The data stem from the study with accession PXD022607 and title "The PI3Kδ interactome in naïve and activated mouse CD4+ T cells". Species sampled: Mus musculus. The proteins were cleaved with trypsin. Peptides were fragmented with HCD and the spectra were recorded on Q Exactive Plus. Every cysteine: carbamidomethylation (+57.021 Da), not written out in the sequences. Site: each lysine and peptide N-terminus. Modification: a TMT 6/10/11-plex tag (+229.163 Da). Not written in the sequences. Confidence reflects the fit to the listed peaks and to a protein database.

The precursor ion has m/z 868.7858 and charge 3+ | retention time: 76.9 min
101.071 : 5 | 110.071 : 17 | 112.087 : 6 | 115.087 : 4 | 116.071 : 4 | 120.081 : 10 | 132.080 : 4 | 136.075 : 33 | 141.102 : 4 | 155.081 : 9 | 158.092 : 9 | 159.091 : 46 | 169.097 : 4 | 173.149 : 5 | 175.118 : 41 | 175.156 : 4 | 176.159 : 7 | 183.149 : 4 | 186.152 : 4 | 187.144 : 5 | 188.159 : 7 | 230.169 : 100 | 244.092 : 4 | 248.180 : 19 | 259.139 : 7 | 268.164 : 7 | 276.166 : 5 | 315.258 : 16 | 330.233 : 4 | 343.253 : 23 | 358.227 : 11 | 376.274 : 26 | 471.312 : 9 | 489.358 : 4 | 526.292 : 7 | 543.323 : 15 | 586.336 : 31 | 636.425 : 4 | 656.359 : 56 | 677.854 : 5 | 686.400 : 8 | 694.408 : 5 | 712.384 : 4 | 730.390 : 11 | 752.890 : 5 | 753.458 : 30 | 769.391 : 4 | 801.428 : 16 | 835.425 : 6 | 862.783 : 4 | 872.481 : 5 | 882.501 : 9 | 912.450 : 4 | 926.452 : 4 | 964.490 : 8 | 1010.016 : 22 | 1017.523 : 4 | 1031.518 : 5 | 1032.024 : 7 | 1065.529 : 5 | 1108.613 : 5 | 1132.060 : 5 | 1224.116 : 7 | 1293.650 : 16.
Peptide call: LQDGSAYTIDWSREPLPGLTR (0.99)
PTMs: only the fixed ones; Elemental formula: C113[13C]4H183N30[15N]O36; Error: -7.3 ppm; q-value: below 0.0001; Organism: Mus musculus; Measured neutral mass: 2603.336 Da
Fragment assignments: Q immonium at 101.071, R-NH3 immonium at 112.087, Y immonium at 136.075, internal-PG at 155.081, y1-NH3 at 158.092, W immonium at 159.091, y1 at 175.118, cleaved tag at 230.169, internal-QD at 244.092, y2-NH3 at 259.139, internal-LPG at 268.164, y2 at 276.166, a1 at 315.258, b1 at 343.253, b2 at 471.312, y5-NH3 at 526.292, y5 at 543.323, b3 at 586.336, y11(2+) at 656.359, b5-H2O at 712.384, b5 at 730.390, y7 at 753.458, b6 at 801.428, p-H2O(3+) at 862.783, y8 at 882.501, b14(2+) at 926.452, b7 at 964.490, y18(2+) at 1010.016, b16(2+) at 1031.518, b16(2+) iso1 at 1032.024, b8 at 1065.529, y10-NH3 at 1108.613, b10 at 1293.650